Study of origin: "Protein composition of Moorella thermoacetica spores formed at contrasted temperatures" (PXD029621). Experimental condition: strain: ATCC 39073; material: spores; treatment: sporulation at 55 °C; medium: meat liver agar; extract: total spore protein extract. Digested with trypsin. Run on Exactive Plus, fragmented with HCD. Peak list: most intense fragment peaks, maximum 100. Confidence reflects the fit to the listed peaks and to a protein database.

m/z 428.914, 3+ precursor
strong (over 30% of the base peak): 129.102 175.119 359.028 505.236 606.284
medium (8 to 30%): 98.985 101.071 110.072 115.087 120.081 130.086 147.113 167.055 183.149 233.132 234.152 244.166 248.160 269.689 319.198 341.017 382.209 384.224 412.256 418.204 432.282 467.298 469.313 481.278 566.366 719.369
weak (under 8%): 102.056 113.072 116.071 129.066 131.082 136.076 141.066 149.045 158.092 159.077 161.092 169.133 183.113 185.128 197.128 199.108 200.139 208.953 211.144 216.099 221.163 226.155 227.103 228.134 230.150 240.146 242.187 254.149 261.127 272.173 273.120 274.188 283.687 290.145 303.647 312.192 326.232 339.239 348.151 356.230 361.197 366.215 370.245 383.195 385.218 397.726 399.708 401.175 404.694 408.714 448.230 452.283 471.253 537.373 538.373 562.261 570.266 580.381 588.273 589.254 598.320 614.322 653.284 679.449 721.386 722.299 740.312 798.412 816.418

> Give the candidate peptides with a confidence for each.
IKQVPITSQDR, probability 0.98

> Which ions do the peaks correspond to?
101.07 Q immonium, 158.09 y_1-NH3, 175.12 y_1, 226.16 b_4-H2O^2, 242.19 b_2, 273.12 y_2-NH3, 283.69 b_5^2, 290.15 y_2, 303.65 y_5^2, 312.19 int. PIT, 356.23 int. KQV, 370.25 b_3, 399.71 y_7-H2O^2, 401.18 y_3-NH3, 408.71 y_7^2, 418.20 y_3, 452.28 b_4-NH3, 469.31 b_4, 505.24 y_4, 538.37 a_5, 566.37 b_5, 588.27 y_5-H2O, 589.25 y_5-NH3, 606.28 y_5, 679.45 b_6, 719.37 y_6, 798.41 y_7-H2O, 816.42 y_7

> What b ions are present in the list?
b2, b3, b4, b5 and b6.